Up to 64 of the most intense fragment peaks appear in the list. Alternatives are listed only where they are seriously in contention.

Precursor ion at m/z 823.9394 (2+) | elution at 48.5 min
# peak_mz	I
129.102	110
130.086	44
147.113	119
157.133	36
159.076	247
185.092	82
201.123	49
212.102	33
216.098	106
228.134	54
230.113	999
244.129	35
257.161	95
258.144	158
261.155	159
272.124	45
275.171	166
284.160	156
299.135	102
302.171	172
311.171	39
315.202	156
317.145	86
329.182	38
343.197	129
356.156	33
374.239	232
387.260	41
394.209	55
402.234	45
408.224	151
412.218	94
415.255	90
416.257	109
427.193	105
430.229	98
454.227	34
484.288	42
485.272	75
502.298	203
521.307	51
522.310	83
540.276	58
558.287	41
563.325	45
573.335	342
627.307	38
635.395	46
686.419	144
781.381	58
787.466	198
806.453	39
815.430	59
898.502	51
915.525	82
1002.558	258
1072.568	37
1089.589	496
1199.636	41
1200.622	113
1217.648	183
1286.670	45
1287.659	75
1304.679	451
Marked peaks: 129.102 y1-18 | 130.086 y1-17 | 147.113 y1 | 159.076 b2 | 201.123 LS internal | 212.102 b3-18 | 216.098 SQ internal | 228.134 QV internal | 230.113 b3 | 257.161 y2-18 | 258.144 y2-17 | 275.171 y2 | 299.135 SQT-18 internal | 311.171 LSQ-18 internal | 315.202 a4 | 317.145 SQT internal | 329.182 LSQ internal | 343.197 b4 | 374.239 y3 | 402.234 a5 | 412.218 b5-18 | 430.229 b5 | 484.288 y4-18 | 485.272 y4-17 | 502.298 y4 | 540.276 b6-18 | 558.287 b6 | 573.335 y5 | 627.307 b7-18 | 686.419 y6 | 787.466 y7 | 815.430 parent-17^2 | 898.502 y8-17 | 915.525 y8 | 1002.558 y9 | 1072.568 y10-17 | 1089.589 y10 | 1199.636 y11-18 | 1200.622 y11-17 | 1217.648 y11 | 1286.670 y12-18 | 1287.659 y12-17 | 1304.679 y12
Top candidate: TGALSQSSQTLAQVQK 0.99
Modifications: none
Theoretical neutral mass: 1645.8635 Da
Precursor error: +0.4 ppm
Backbone bonds with an ion: 14 of 15
Protein match: ATP synthase subunit 5, mitochondrial (A0A0F7SL48)
Precursor neutral mass: 1645.864 Da
Specificity: one end was not made by the enzyme
Order taken from the database: T1-G2

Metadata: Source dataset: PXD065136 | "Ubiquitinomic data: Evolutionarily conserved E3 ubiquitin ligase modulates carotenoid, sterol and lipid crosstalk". Origin (species): Phaffia rhodozyma. Proteolytic enzyme: trypsin. Spectra were recorded on Q Exactive HF-X using HCD fragmentation.